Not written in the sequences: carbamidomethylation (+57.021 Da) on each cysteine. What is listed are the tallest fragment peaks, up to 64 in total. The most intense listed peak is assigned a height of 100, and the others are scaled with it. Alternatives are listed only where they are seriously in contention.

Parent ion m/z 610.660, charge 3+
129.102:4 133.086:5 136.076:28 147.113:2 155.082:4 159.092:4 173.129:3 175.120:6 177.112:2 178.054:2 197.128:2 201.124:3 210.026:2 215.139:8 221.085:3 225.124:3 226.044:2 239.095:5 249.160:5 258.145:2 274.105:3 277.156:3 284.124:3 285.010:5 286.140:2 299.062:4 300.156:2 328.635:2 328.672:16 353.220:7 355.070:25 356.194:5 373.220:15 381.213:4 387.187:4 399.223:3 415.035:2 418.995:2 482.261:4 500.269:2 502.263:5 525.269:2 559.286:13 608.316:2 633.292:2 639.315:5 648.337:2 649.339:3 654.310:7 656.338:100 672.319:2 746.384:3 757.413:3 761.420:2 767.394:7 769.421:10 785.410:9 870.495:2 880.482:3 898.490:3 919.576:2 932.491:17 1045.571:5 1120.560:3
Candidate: ELGVTDGLIYLPGEPTR (confident, 99%)
Mods: none | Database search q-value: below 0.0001 | Protein match: Prolidase (FUG_LOCUS477616, A0A4E9EKK7) | Precursor neutral mass: 1828.958 Da | Residues the ladder does not order: E1-G3, D6-G7, P15-T16
Fragment assignments: 175.120 (y1) | 373.220 (y3) | 502.263 (y4) | 559.286 (y5) | 656.338 (y6) | 328.672 (y6++) | 769.421 (y7) | 932.491 (y8) | 1045.571 (y9) | 300.156 (b3) | 399.223 (b4) | 500.269 (b5) | 672.319 (b7) | 785.410 (b8) | 898.490 (b9) | 356.194 (y3-NH3) | 639.315 (y6-NH3) | 225.124 (b2-H2O) | 381.213 (b4-H2O) | 482.261 (b5-H2O) | 654.310 (b7-H2O) | 767.394 (b8-H2O) | 880.482 (b9-H2O) | 215.139 (a2) | 757.413 (a8) | 870.495 (a9) | 155.082 (internal PG) | 173.129 (internal VT-CO) | 201.124 (internal VT) | 249.160 (internal IY-CO) | 258.145 (internal GVT) | 274.105 (internal TDG) | 277.156 (internal IY) | 284.124 (internal PGE) | 286.140 (internal DGL) | 387.187 (internal TDGL) | 136.076 (imm(Y))

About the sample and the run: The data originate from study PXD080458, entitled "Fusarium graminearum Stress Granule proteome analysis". Species of origin: Fusarium graminearum. Sample details: extract: stress granule-enriched fraction. The proteins had been digested by trypsin. For these measurements the instrument was Q Exactive.